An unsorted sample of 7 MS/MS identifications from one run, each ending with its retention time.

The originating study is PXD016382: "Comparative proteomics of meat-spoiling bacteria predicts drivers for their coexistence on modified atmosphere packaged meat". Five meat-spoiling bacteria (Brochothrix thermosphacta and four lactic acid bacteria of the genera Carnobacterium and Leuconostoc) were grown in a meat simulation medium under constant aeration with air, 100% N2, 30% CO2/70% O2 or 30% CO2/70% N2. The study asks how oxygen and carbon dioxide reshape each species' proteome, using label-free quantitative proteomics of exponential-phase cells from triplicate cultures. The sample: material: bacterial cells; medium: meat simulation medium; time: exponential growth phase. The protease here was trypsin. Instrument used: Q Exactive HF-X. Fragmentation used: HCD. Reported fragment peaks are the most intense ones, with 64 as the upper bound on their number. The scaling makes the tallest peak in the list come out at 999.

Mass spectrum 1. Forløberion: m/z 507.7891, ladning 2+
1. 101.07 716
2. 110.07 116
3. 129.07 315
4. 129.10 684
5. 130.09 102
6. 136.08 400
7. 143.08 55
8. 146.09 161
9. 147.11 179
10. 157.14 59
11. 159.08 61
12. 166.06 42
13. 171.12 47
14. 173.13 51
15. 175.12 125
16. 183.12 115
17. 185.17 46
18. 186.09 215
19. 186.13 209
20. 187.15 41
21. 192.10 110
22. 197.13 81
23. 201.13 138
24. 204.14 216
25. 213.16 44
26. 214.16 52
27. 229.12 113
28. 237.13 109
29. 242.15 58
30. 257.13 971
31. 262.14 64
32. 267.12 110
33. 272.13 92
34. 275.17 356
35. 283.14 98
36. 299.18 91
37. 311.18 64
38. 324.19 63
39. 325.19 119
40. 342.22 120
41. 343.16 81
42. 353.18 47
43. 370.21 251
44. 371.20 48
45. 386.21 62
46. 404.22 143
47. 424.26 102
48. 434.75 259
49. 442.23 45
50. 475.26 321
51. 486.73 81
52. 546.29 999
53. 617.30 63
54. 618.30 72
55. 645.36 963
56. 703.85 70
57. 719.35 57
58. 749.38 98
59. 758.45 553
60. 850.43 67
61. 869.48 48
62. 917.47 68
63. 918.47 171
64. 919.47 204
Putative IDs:
* AGQLVAAEAGK	confident, 99%
Ion assignments:
1. 101.07 716 a(2)+
2. 110.07 116 ?
3. 129.07 315 b(2)+
4. 129.10 684 y(1)-H2O+
5. 130.09 102 y(1)-NH3+
6. 136.08 400 ?
7. 143.08 55 internal AA
8. 146.09 161 ?
9. 147.11 179 y(1)+
10. 157.14 59 ?
11. 159.08 61 ?
12. 166.06 42 ?
13. 171.12 47 internal VA
14. 173.13 51 ?
15. 175.12 125 ?
16. 183.12 115 ?
17. 185.17 46 internal LV-CO
18. 186.09 215 internal GQ
19. 186.13 209 y(2)-H2O+
20. 187.15 41 ?
21. 192.10 110 ?
22. 197.13 81 ?
23. 201.13 138 ?
24. 204.14 216 y(2)+
25. 213.16 44 internal LV
26. 214.16 52 internal QL-CO
27. 229.12 113 ?
28. 237.13 109 ?
29. 242.15 58 internal QL
30. 257.13 971 b(3)+
31. 262.14 64 ?
32. 267.12 110 ?
33. 272.13 92 internal AAE
34. 275.17 356 y(3)+
35. 283.14 98 ?
36. 299.18 91 internal GQL
37. 311.18 64 ?
38. 324.19 63 ?
39. 325.19 119 ?
40. 342.22 120 a(4)+
41. 343.16 81 internal AAEA
42. 353.18 47 b(4)-NH3+
43. 370.21 251 b(4)+
44. 371.20 48 ?
45. 386.21 62 y(4)-H2O+
46. 404.22 143 y(4)+
47. 424.26 102 ?
48. 434.75 259 y(9)-H2O++
49. 442.23 45 ?
50. 475.26 321 y(5)+
51. 486.73 81 ?
52. 546.29 999 y(6)+
53. 617.30 63 ?
54. 618.30 72 ?
55. 645.36 963 y(7)+
56. 703.85 70 ?
57. 719.35 57 ?
58. 749.38 98 ?
59. 758.45 553 y(8)+
60. 850.43 67 ?
61. 869.48 48 y(9)-NH3+
62. 917.47 68 ?
63. 918.47 171 ?
64. 919.47 204 ?
RT (min): 30.0

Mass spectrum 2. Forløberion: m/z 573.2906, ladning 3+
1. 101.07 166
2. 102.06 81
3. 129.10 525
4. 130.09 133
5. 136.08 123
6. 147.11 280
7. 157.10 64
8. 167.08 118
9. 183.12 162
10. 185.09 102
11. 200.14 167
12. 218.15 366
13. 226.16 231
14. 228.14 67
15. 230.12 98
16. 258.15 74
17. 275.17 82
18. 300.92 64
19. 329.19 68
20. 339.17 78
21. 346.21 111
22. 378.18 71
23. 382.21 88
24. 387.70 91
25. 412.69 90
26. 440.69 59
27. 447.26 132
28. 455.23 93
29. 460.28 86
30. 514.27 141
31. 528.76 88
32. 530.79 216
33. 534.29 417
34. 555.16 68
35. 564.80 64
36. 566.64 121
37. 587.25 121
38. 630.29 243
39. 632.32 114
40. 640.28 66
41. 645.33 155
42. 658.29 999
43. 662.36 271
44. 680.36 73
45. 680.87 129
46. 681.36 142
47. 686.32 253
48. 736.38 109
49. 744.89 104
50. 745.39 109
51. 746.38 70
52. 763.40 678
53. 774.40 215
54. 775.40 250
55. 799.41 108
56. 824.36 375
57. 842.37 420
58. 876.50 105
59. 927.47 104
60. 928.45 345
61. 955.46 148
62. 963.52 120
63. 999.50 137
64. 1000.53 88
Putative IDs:
* ERDEGAPSITQSTAQK	confident, 99%
Ion assignments:
1. 101.07 166 imm. Q
2. 102.06 81 a(1)+
3. 129.10 525 y(1)-H2O+
4. 130.09 133 y(1)-NH3+
5. 136.08 123 ?
6. 147.11 280 y(1)+
7. 157.10 64 internal PS-CO
8. 167.08 118 internal PS-H2O
9. 183.12 162 ?
10. 185.09 102 internal PS
11. 200.14 167 ?
12. 218.15 366 ?
13. 226.16 231 ?
14. 228.14 67 ?
15. 230.12 98 internal TQ
16. 258.15 74 y(2)-NH3+
17. 275.17 82 y(2)+
18. 300.92 64 ?
19. 329.19 68 ?
20. 339.17 78 ?
21. 346.21 111 y(3)+
22. 378.18 71 b(7)++
23. 382.21 88 y(7)++
24. 387.70 91 ?
25. 412.69 90 b(8)-H2O++
26. 440.69 59 ?
27. 447.26 132 y(4)+
28. 455.23 93 ?
29. 460.28 86 ?
30. 514.27 141 ?
31. 528.76 88 b(10)++
32. 530.79 216 y(10)++
33. 534.29 417 y(5)+
34. 555.16 68 ?
35. 564.80 64 ?
36. 566.64 121 ?
37. 587.25 121 b(5)+
38. 630.29 243 a(6)+
39. 632.32 114 ?
40. 640.28 66 b(6)-H2O+
41. 645.33 155 y(6)-NH3+
42. 658.29 999 b(6)+
43. 662.36 271 y(6)+
44. 680.36 73 ?
45. 680.87 129 ?
46. 681.36 142 ?
47. 686.32 253 ?
48. 736.38 109 ?
49. 744.89 104 ?
50. 745.39 109 y(7)-H2O+
51. 746.38 70 y(7)-NH3+
52. 763.40 678 y(7)+
53. 774.40 215 ?
54. 775.40 250 ?
55. 799.41 108 ?
56. 824.36 375 b(8)-H2O+
57. 842.37 420 b(8)+
58. 876.50 105 y(8)+
59. 927.47 104 a(9)+
60. 928.45 345 ?
61. 955.46 148 b(9)+
62. 963.52 120 y(9)+
63. 999.50 137 ?
64. 1000.53 88 ?
Likely also present: RIEDGDIEAK [z=2] - y(2)+ 218.15, y(4)+ 460.28, b(4)+ 514.27, b(6)+ 686.32, b(7)+ 799.41, b(8)+ 928.45
RT (min): 28.1

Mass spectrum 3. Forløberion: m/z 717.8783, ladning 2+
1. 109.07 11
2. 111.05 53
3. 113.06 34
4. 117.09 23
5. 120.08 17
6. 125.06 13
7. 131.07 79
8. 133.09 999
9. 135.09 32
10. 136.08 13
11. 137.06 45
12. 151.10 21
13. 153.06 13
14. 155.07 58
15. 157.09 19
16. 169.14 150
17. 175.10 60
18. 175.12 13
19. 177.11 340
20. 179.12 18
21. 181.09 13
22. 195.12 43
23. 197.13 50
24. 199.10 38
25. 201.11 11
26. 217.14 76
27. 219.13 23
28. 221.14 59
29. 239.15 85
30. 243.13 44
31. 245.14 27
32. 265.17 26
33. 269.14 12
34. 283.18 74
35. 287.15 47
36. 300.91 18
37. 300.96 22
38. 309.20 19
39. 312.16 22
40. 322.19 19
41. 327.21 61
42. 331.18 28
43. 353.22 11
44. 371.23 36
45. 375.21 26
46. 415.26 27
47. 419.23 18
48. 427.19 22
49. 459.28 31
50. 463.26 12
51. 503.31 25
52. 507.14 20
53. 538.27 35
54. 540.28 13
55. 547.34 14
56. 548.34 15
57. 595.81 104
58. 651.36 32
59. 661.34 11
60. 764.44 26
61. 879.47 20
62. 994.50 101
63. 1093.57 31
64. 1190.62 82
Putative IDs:
* LMPVDDLLSEFR	confident, 99%
Ion assignments:
1. 109.07 11 ?
2. 111.05 53 ?
3. 113.06 34 ?
4. 117.09 23 ?
5. 120.08 17 imm. F
6. 125.06 13 ?
7. 131.07 79 ?
8. 133.09 999 ?
9. 135.09 32 ?
10. 136.08 13 ?
11. 137.06 45 ?
12. 151.10 21 ?
13. 153.06 13 ?
14. 155.07 58 ?
15. 157.09 19 ?
16. 169.14 150 ?
17. 175.10 60 ?
18. 175.12 13 y(1)+
19. 177.11 340 ?
20. 179.12 18 ?
21. 181.09 13 ?
22. 195.12 43 ?
23. 197.13 50 ?
24. 199.10 38 ?
25. 201.11 11 ?
26. 217.14 76 a(2)+
27. 219.13 23 ?
28. 221.14 59 ?
29. 239.15 85 ?
30. 243.13 44 ?
31. 245.14 27 b(2)+
32. 265.17 26 ?
33. 269.14 12 ?
34. 283.18 74 ?
35. 287.15 47 ?
36. 300.91 18 ?
37. 300.96 22 ?
38. 309.20 19 ?
39. 312.16 22 ?
40. 322.19 19 y(2)+
41. 327.21 61 ?
42. 331.18 28 ?
43. 353.22 11 ?
44. 371.23 36 ?
45. 375.21 26 ?
46. 415.26 27 ?
47. 419.23 18 ?
48. 427.19 22 ?
49. 459.28 31 ?
50. 463.26 12 ?
51. 503.31 25 ?
52. 507.14 20 ?
53. 538.27 35 y(4)+
54. 540.28 13 ?
55. 547.34 14 ?
56. 548.34 15 ?
57. 595.81 104 y(10)++
58. 651.36 32 y(5)+
59. 661.34 11 y(11)++
60. 764.44 26 y(6)+
61. 879.47 20 y(7)+
62. 994.50 101 y(8)+
63. 1093.57 31 y(9)+
64. 1190.62 82 y(10)+
RT (min): 63.8

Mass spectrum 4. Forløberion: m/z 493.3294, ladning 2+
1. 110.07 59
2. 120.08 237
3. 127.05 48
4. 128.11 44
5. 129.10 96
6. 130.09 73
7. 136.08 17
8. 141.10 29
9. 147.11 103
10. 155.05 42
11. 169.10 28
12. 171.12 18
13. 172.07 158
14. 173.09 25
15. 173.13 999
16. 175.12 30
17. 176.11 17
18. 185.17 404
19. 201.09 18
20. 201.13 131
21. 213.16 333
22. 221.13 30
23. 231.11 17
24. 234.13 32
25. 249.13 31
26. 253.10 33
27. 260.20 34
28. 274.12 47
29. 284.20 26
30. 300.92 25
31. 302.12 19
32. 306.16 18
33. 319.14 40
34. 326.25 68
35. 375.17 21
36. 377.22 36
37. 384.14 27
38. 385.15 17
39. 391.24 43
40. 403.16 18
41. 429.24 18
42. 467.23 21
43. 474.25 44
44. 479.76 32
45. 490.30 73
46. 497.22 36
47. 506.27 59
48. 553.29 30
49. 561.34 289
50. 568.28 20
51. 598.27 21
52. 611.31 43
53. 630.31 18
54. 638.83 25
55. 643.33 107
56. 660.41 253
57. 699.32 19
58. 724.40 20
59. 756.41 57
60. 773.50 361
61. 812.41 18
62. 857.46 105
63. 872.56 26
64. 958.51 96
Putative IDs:
* LVIVALTTR	confident, 99%
Ion assignments:
1. 110.07 59 ?
2. 120.08 237 ?
3. 127.05 48 ?
4. 128.11 44 ?
5. 129.10 96 ?
6. 130.09 73 ?
7. 136.08 17 ?
8. 141.10 29 ?
9. 147.11 103 ?
10. 155.05 42 ?
11. 169.10 28 ?
12. 171.12 18 ?
13. 172.07 158 ?
14. 173.09 25 ?
15. 173.13 999 ?
16. 175.12 30 y(1)+
17. 176.11 17 ?
18. 185.17 404 a(2)+
19. 201.09 18 ?
20. 201.13 131 ?
21. 213.16 333 b(2)+
22. 221.13 30 ?
23. 231.11 17 ?
24. 234.13 32 ?
25. 249.13 31 ?
26. 253.10 33 ?
27. 260.20 34 ?
28. 274.12 47 ?
29. 284.20 26 internal IVA
30. 300.92 25 ?
31. 302.12 19 ?
32. 306.16 18 ?
33. 319.14 40 ?
34. 326.25 68 b(3)+
35. 375.17 21 ?
36. 377.22 36 y(3)+
37. 384.14 27 ?
38. 385.15 17 ?
39. 391.24 43 ?
40. 403.16 18 ?
41. 429.24 18 ?
42. 467.23 21 ?
43. 474.25 44 ?
44. 479.76 32 ?
45. 490.30 73 y(4)+
46. 497.22 36 ?
47. 506.27 59 ?
48. 553.29 30 ?
49. 561.34 289 y(5)+
50. 568.28 20 ?
51. 598.27 21 ?
52. 611.31 43 ?
53. 630.31 18 ?
54. 638.83 25 ?
55. 643.33 107 ?
56. 660.41 253 y(6)+
57. 699.32 19 ?
58. 724.40 20 ?
59. 756.41 57 ?
60. 773.50 361 y(7)+
61. 812.41 18 ?
62. 857.46 105 ?
63. 872.56 26 y(8)+
64. 958.51 96 ?
Likely also present: SLGNFTTIHDMLK [z=3] - y(1)+ 147.11, b(2)+ 201.13, y(2)+ 260.20, y(3)+ 391.24, y(4)+ 506.27, y(5)+ 643.33, y(6)+ 756.41, y(7)+ 857.46, y(8)+ 958.51
RT (min): 51.5

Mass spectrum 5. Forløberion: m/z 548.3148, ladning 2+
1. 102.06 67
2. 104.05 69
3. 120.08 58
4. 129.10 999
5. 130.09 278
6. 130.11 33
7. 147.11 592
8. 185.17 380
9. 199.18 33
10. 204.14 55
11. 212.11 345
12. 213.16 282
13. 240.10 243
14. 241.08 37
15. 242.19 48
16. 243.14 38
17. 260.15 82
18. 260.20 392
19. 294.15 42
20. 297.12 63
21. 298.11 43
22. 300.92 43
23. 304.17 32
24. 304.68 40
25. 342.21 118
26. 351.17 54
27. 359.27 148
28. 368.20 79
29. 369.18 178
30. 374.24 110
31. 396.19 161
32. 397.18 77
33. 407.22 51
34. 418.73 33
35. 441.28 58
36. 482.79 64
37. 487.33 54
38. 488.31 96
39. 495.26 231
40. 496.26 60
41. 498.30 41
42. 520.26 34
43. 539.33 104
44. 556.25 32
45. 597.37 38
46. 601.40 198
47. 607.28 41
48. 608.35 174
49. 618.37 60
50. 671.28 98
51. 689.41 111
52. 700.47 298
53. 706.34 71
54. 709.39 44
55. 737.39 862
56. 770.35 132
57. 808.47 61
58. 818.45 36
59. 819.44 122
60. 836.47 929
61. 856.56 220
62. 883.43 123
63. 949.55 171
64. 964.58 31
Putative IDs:
* MKFAMIGLGK	confident, 99%
Ion assignments:
1. 102.06 67 ?
2. 104.05 69 imm. M
3. 120.08 58 imm. F
4. 129.10 999 y(1)-H2O+
5. 130.09 278 y(1)-NH3+
6. 130.11 33 y(1)-H2O+ iso1
7. 147.11 592 y(1)+
8. 185.17 380 ?
9. 199.18 33 ?
10. 204.14 55 y(2)+
11. 212.11 345 ?
12. 213.16 282 ?
13. 240.10 243 ?
14. 241.08 37 ?
15. 242.19 48 ?
16. 243.14 38 ?
17. 260.15 82 b(2)+
18. 260.20 392 ?
19. 294.15 42 ?
20. 297.12 63 ?
21. 298.11 43 ?
22. 300.92 43 ?
23. 304.17 32 ?
24. 304.68 40 ?
25. 342.21 118 ?
26. 351.17 54 ?
27. 359.27 148 ?
28. 368.20 79 ?
29. 369.18 178 ?
30. 374.24 110 y(4)+
31. 396.19 161 ?
32. 397.18 77 ?
33. 407.22 51 b(3)+
34. 418.73 33 ?
35. 441.28 58 ?
36. 482.79 64 y(9)++
37. 487.33 54 y(5)+
38. 488.31 96 ?
39. 495.26 231 ?
40. 496.26 60 ?
41. 498.30 41 ?
42. 520.26 34 ?
43. 539.33 104 ?
44. 556.25 32 ?
45. 597.37 38 ?
46. 601.40 198 ?
47. 607.28 41 ?
48. 608.35 174 ?
49. 618.37 60 y(6)+
50. 671.28 98 ?
51. 689.41 111 y(7)+
52. 700.47 298 ?
53. 706.34 71 ?
54. 709.39 44 ?
55. 737.39 862 ?
56. 770.35 132 ?
57. 808.47 61 ?
58. 818.45 36 ?
59. 819.44 122 ?
60. 836.47 929 y(8)+
61. 856.56 220 ?
62. 883.43 123 ?
63. 949.55 171 ?
64. 964.58 31 y(9)+
Likely also present: VLIVDDFM(+15.99)K [z=2] - b(2)+ 213.16, y(2)+ 294.15, y(4)+ 556.25, y(5)+ 671.28, y(6)+ 770.35, y(7)+ 883.43
RT (min): 49.4

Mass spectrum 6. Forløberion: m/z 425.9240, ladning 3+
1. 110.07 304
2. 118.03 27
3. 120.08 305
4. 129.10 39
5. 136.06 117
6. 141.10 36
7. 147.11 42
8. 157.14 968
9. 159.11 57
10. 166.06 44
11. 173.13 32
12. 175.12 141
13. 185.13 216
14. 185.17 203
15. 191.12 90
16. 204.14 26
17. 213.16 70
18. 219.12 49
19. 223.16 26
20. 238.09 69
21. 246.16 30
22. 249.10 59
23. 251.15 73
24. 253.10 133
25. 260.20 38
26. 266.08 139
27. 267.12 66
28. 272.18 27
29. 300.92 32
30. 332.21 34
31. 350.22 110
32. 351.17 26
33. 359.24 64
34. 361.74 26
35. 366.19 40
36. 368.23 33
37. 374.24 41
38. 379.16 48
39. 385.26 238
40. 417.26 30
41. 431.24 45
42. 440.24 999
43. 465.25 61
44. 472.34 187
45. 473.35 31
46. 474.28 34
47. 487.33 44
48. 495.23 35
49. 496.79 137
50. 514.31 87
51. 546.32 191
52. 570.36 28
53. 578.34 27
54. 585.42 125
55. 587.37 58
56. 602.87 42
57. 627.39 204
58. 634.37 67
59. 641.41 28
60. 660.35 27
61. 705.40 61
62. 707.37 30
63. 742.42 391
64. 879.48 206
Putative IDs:
* AIVIHDIEPLR	confident, 99%
Ion assignments:
1. 110.07 304 imm. H
2. 118.03 27 ?
3. 120.08 305 ?
4. 129.10 39 ?
5. 136.06 117 ?
6. 141.10 36 ?
7. 147.11 42 ?
8. 157.14 968 a(2)+
9. 159.11 57 ?
10. 166.06 44 ?
11. 173.13 32 ?
12. 175.12 141 y(1)+
13. 185.13 216 b(2)+
14. 185.17 203 internal IV-CO
15. 191.12 90 ?
16. 204.14 26 ?
17. 213.16 70 internal IV
18. 219.12 49 ?
19. 223.16 26 internal IH-CO
20. 238.09 69 ?
21. 246.16 30 ?
22. 249.10 59 ?
23. 251.15 73 internal IH
24. 253.10 133 internal HD
25. 260.20 38 ?
26. 266.08 139 ?
27. 267.12 66 ?
28. 272.18 27 ?
29. 300.92 32 ?
30. 332.21 34 ?
31. 350.22 110 internal VIH
32. 351.17 26 ?
33. 359.24 64 ?
34. 361.74 26 ?
35. 366.19 40 ?
36. 368.23 33 y(3)-NH3+
37. 374.24 41 ?
38. 379.16 48 ?
39. 385.26 238 y(3)+
40. 417.26 30 ?
41. 431.24 45 y(7)-H2O++
42. 440.24 999 y(7)++
43. 465.25 61 internal VIHD
44. 472.34 187 ?
45. 473.35 31 ?
46. 474.28 34 ?
47. 487.33 44 ?
48. 495.23 35 internal HDIE
49. 496.79 137 y(8)++
50. 514.31 87 y(4)+
51. 546.32 191 y(9)++
52. 570.36 28 ?
53. 578.34 27 ?
54. 585.42 125 ?
55. 587.37 58 ?
56. 602.87 42 y(10)++
57. 627.39 204 y(5)+
58. 634.37 67 ?
59. 641.41 28 ?
60. 660.35 27 ?
61. 705.40 61 ?
62. 707.37 30 ?
63. 742.42 391 y(6)+
64. 879.48 206 y(7)+
Likely also present: FAM(+15.99)IGLGK [z=2] - y(1)+ 147.11, y(2)+ 204.14, b(2)+ 219.12, y(4)+ 374.24, y(5)+ 487.33, y(6)+ 634.37, y(7)+ 705.40
RT (min): 45.9

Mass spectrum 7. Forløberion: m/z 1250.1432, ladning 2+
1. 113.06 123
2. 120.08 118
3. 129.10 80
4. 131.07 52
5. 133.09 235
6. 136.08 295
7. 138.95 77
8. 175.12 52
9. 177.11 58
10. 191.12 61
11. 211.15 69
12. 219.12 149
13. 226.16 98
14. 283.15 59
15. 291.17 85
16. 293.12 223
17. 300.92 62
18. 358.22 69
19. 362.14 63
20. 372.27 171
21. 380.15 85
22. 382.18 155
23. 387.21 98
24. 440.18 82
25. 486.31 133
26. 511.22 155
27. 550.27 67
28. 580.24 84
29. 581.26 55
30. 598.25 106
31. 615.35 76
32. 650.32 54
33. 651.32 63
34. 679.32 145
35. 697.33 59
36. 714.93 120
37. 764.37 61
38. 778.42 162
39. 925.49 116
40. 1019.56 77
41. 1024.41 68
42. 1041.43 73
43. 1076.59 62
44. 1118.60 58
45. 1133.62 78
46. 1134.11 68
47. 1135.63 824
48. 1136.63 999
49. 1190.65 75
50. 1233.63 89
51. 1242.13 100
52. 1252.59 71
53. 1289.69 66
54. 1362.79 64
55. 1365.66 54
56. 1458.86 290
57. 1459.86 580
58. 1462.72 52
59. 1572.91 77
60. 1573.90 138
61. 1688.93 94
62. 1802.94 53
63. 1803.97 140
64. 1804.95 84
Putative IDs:
* AFYESVDDNPILPLFYENPKK	confident, 99%
Ion assignments:
1. 113.06 123 ?
2. 120.08 118 imm. F
3. 129.10 80 y(1)-H2O+
4. 131.07 52 ?
5. 133.09 235 ?
6. 136.08 295 imm. Y
7. 138.95 77 ?
8. 175.12 52 ?
9. 177.11 58 ?
10. 191.12 61 a(2)+
11. 211.15 69 ?
12. 219.12 149 b(2)+
13. 226.16 98 ?
14. 283.15 59 ?
15. 291.17 85 ?
16. 293.12 223 ?
17. 300.92 62 ?
18. 358.22 69 internal PLF
19. 362.14 63 internal YES-H2O
20. 372.27 171 y(3)+
21. 380.15 85 internal YES
22. 382.18 155 b(3)+
23. 387.21 98 ?
24. 440.18 82 ?
25. 486.31 133 y(4)+
26. 511.22 155 b(4)+
27. 550.27 67 ?
28. 580.24 84 b(5)-H2O+
29. 581.26 55 ?
30. 598.25 106 b(5)+
31. 615.35 76 y(5)+
32. 650.32 54 internal PLFYE
33. 651.32 63 ?
34. 679.32 145 b(6)-H2O+
35. 697.33 59 b(6)+
36. 714.93 120 ?
37. 764.37 61 internal PLFYEN
38. 778.42 162 y(6)+
39. 925.49 116 y(7)+
40. 1019.56 77 ?
41. 1024.41 68 b(9)-NH3+
42. 1041.43 73 b(9)+
43. 1076.59 62 ?
44. 1118.60 58 y(9)-NH3+
45. 1133.62 78 ?
46. 1134.11 68 ?
47. 1135.63 824 y(9)+
48. 1136.63 999 y(9)+ iso1
49. 1190.65 75 ?
50. 1233.63 89 ?
51. 1242.13 100 ?
52. 1252.59 71 ?
53. 1289.69 66 ?
54. 1362.79 64 ?
55. 1365.66 54 ?
56. 1458.86 290 y(12)+
57. 1459.86 580 ?
58. 1462.72 52 ?
59. 1572.91 77 y(13)+
60. 1573.90 138 ?
61. 1688.93 94 ?
62. 1802.94 53 y(15)+
63. 1803.97 140 ?
64. 1804.95 84 ?
RT (min): 60.1